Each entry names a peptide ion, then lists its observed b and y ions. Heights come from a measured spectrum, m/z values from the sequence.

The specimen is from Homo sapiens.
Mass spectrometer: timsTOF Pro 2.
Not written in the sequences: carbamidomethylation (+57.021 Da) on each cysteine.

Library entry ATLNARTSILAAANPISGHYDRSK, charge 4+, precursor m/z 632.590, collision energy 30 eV
390.246 236 y(3)
400.219 289 b(4)
403.201 481 y(6)²⁺
408.222 270 b(8)²⁺
464.764 661 b(9)²⁺
475.228 65 y(8)²⁺
505.273 158 y(4)
521.306 329 b(10)²⁺
556.825 465 b(11)²⁺
580.296 835 y(10)²⁺
592.343 289 b(12)²⁺
627.357 205 b(6)
627.862 230 b(13)²⁺
637.318 835 y(11)²⁺
668.336 316 y(5)
672.836 707 y(12)²⁺
708.355 872 y(13)²⁺
728.405 450 b(7)
743.873 968 y(14)²⁺
800.416 623 y(15)²⁺
805.395 273 y(6)
815.437 438 b(8)
856.958 320 y(16)²⁺
862.417 78 y(7)
928.521 999 b(9)
930.508 332 b(19)²⁺
949.449 478 y(8)
1041.605 323 b(10)
1112.642 180 b(11)
1159.585 254 y(10)
1183.679 93 b(12)
1273.628 223 y(11)

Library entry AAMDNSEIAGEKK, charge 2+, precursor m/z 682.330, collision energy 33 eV
389.149 749 b(4)
461.272 649 y(4)
503.192 583 b(5)
532.309 858 y(5)
645.393 641 y(6)
774.436 575 y(7)
832.351 999 b(8)
861.468 341 y(8)
903.388 375 b(9)
975.511 308 y(9)
1090.537 433 y(10)
1217.547 475 b(12)
1221.578 158 y(11)

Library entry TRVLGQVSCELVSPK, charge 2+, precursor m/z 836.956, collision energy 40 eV
331.198 470 y(3)
470.309 999 b(4)
543.350 478 y(5)
754.457 717 b(7)
841.489 77 b(8)
919.455 555 y(8)
1001.520 461 b(9)
1018.524 316 y(9)
1342.715 350 b(12)
1415.756 649 y(13)
1429.747 580 b(13)

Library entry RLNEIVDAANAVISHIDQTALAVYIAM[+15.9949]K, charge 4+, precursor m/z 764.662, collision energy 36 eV
365.185 364 y(3)
456.251 505 b(8)²⁺
478.269 141 y(4)
491.769 673 b(9)²⁺
513.278 630 b(4)
584.309 554 b(11)²⁺
612.836 640 y(11)²⁺
626.362 369 b(5)
633.844 815 b(12)²⁺
641.333 434 y(5)
690.386 407 b(13)²⁺
725.430 310 b(6)
740.401 445 y(6)
802.431 461 b(15)²⁺
811.438 576 y(7)
838.937 559 y(15)²⁺
840.457 516 b(7)
895.479 543 y(16)²⁺
911.495 489 b(8)
916.487 543 b(17)²⁺
924.522 141 y(8)
945.014 461 y(17)²⁺
980.516 695 b(18)²⁺
980.532 999 y(18)²⁺
982.532 201 b(9)
995.559 657 y(9)
1031.040 494 b(19)²⁺
1037.554 532 y(19)²⁺
1066.558 152 b(20)²⁺
1096.575 271 b(10)
1158.619 261 b(22)²⁺
1167.612 581 b(11)
1339.693 233 y(12)
1379.764 125 b(13)
1381.745 337 b(26)²⁺
1452.777 527 y(13)

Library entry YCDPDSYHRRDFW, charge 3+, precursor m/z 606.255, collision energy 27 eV
324.101 212 b(2)
352.166 110 y(2)
439.128 126 b(3)
458.730 110 y(6)²⁺
540.262 72 y(7)²⁺
583.778 143 y(8)²⁺
623.294 135 y(4)
641.292 202 y(9)²⁺
651.208 97 b(5)
675.786 105 b(10)²⁺
689.818 705 y(10)²⁺
733.299 116 b(11)²⁺
747.331 999 y(11)²⁺
806.833 137 b(12)²⁺
827.347 683 y(12)²⁺
1194.463 11 b(9)

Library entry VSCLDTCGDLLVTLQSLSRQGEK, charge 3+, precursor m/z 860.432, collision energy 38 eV
333.177 172 y(3)
347.138 550 b(3)
452.746 226 y(8)²⁺
460.222 177 b(4)
516.775 270 y(9)²⁺
575.249 198 b(5)
617.337 168 y(5)
623.841 505 y(11)²⁺
673.375 249 y(12)²⁺
676.297 359 b(6)
704.369 275 y(6)
729.917 158 y(13)²⁺
786.459 200 y(14)²⁺
817.453 91 y(7)
836.328 109 b(7)
872.484 280 y(16)²⁺
904.485 135 y(8)
952.499 219 y(17)²⁺
1003.023 519 y(18)²⁺
1032.543 135 y(9)
1060.536 999 y(19)²⁺
1117.078 463 y(20)²⁺
1152.570 68 b(21)²⁺
1197.094 219 y(21)²⁺
1240.610 144 y(22)²⁺
1246.675 114 y(11)

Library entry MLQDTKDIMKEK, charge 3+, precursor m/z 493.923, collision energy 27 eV
404.250 297 y(3)
488.217 353 b(4)
496.776 500 y(8)²⁺
535.291 396 y(4)
554.289 999 y(9)²⁺
589.265 400 b(5)
618.319 627 y(10)²⁺
648.375 278 y(5)
667.328 900 b(11)²⁺
674.861 457 y(11)²⁺
763.402 377 y(6)
891.497 514 y(7)
945.471 311 b(8)